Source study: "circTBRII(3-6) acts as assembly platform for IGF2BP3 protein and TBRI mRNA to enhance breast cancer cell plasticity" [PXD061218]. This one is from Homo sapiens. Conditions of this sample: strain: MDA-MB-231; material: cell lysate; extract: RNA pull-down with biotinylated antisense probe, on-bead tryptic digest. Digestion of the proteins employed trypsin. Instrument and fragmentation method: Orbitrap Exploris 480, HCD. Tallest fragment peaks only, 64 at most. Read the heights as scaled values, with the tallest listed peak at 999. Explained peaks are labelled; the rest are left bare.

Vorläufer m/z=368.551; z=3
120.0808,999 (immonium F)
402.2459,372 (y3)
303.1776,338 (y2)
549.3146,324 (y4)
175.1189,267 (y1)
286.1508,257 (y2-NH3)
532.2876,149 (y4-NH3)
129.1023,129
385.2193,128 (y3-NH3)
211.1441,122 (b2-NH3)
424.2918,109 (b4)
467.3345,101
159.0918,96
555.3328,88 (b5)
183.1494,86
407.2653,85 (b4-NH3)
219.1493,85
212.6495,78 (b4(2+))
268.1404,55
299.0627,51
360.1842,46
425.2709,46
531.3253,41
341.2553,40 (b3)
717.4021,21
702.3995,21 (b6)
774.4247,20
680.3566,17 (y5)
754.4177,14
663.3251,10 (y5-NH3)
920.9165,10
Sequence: KVIT(-18.01)MFVQR
ID confidence: 90%
Theoretical neutral mass: 1102.6321 Da
Intensity explained: 81%
Cleavages seen: 6 of 8
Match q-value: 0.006
Organism: Homo sapiens
Measured neutral mass: 1102.631 Da
Order taken from the database: K1-I3